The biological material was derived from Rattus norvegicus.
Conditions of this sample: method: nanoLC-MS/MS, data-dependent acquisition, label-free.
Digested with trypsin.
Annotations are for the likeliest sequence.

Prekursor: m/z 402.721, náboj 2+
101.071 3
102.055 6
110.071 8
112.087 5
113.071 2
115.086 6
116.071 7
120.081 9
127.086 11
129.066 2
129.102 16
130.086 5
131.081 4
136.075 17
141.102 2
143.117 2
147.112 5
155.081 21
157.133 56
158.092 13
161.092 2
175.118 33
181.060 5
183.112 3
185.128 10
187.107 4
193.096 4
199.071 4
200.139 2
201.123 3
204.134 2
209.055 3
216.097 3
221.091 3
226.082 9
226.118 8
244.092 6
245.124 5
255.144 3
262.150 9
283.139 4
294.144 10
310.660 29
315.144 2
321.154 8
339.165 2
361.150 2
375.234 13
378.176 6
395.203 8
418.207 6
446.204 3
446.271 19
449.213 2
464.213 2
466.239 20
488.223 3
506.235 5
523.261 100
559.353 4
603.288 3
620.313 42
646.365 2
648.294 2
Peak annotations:
y5	523.26
a2	157.13
y6	620.31
y1	175.12
y6++	310.66
int. PG	155.08
y4	466.24
imm Y	136.08
y1-NH3	158.09
int. PG-CO	127.09
b2	185.13
y2-NH3	321.15
int. PGA	226.12
y3	395.20
y3-NH3	378.18
imm R-NH3	112.09
y5-NH3	506.24
int. GY-CO	193.10
int. PGAG	283.14
int. PGAGY	446.20
int. GA-CO	101.07
int. GY	221.09
y6-NH3	603.29
y4-NH3	449.21
int. GA	129.07
Possible sequences: {"AIPGAGYR": "99%"}
Formula: C36H57N11O10 | Calculated monoisotopic mass: 803.4290 Da | Explained intensity: 67% | Cleavages seen: 5 of 7 | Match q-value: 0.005